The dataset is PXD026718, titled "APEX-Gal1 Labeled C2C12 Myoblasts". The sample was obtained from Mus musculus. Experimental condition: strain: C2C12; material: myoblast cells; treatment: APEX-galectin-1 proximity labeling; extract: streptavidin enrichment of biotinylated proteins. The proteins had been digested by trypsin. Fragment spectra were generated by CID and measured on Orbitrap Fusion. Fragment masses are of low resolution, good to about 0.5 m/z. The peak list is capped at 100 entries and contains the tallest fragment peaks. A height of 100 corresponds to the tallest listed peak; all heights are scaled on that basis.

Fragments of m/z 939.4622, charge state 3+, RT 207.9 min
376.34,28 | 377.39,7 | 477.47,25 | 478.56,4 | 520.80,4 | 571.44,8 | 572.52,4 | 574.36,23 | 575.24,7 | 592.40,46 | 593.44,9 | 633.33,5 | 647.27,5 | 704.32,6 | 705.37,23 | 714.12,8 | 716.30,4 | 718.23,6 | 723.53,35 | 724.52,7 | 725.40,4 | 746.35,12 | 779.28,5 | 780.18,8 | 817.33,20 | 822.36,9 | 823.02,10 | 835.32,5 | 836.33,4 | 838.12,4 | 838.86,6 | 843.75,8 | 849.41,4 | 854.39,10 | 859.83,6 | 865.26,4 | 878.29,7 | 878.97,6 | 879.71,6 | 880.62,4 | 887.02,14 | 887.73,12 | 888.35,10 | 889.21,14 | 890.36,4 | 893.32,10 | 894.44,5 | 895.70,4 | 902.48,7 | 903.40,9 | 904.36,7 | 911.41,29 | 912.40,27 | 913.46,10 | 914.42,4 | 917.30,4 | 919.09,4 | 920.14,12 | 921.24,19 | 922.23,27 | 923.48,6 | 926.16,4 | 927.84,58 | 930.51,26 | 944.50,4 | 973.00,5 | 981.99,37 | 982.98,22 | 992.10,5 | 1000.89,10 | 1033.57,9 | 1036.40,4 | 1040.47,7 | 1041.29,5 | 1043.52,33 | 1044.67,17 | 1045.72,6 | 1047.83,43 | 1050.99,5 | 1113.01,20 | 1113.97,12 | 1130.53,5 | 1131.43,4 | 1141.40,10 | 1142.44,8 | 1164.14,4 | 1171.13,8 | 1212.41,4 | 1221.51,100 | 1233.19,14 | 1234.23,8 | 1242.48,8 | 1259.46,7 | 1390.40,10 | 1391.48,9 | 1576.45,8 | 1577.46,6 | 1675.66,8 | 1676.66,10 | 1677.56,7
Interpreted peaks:
ion	m/z
y1	376.34
y2	477.47
y3	592.40
y4	723.53
y5	854.39
y6	911.41
y7	1040.47
y7++	520.80
y8	1141.40
y8++	571.44
y11++	714.12
y12++	779.28
y14++	887.73
y16++	1000.89
b6	633.33
b7	746.35
b8	817.33
b9	930.51
b10	1043.52
b11	1130.53
b17++	889.21
b19++	981.99
b20++	1047.83
b21++	1113.01
b23++	1221.51
y3-H2O	574.36
y4-H2O	705.37
y21-H2O++	1233.19
y1 13C	377.39
y2 13C	478.56
y3-H2O 13C	575.24
y3 13C	593.44
y7 13C	1041.29
b10 13C	1044.67
b11 13C	1131.43
y8 13C	1142.44
Possible identities:
  YGLPDSLAILSEMGEVTEGMMDTK(tmt)	very strong, 99%
Modified residues: a TMT 6/10/11-plex tag on K24
Molecular formula: C118[13C]4H199N26[15N]O42S3
Error: +4.1 ppm
Intensity explained: 56%
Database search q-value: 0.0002
Species: Mus musculus
Observed mass: 2815.365 Da